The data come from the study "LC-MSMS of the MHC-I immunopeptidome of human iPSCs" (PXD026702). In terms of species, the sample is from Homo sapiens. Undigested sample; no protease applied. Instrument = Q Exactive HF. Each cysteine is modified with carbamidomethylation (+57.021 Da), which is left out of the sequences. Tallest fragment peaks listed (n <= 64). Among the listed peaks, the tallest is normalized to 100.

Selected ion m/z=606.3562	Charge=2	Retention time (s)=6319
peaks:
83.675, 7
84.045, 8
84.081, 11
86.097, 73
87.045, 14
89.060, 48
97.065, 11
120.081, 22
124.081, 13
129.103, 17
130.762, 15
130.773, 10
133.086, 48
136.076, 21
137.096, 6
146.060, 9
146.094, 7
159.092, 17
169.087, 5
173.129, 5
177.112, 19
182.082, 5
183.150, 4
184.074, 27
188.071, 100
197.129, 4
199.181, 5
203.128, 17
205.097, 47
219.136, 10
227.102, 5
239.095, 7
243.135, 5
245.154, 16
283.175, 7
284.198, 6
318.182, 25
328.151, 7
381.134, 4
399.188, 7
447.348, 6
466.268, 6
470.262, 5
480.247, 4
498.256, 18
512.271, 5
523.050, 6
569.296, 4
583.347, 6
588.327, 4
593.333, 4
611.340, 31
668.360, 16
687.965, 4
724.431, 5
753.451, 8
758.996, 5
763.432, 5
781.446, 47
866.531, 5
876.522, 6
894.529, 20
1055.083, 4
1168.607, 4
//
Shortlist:
1. LPETAVIGLLW | 98%
Mass error: +1.4 ppm; Bonds covered: 6 of 10; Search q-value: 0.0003; Protein match: eIF5-mimic protein 1 (BZW2, Q9Y6E2); Location: 288-298
Fragment assignments: {"E-H2O immonium": 84.045, "L/I immonium": 86.097, "W immonium": 159.092, "a2": 183.150, "y1": 205.097, "int. AVI": 284.198, "y2": 318.182, "int. PET": 328.151, "int. PETA": 399.188, "int. PETAV": 498.256, "b5": 512.271, "a6": 583.347, "b6-H2O": 593.333, "b6": 611.340, "b7": 724.431, "a8": 753.451, "b8-H2O": 763.432, "b8": 781.446, "a9": 866.531, "b9-H2O": 876.522, "b9": 894.529}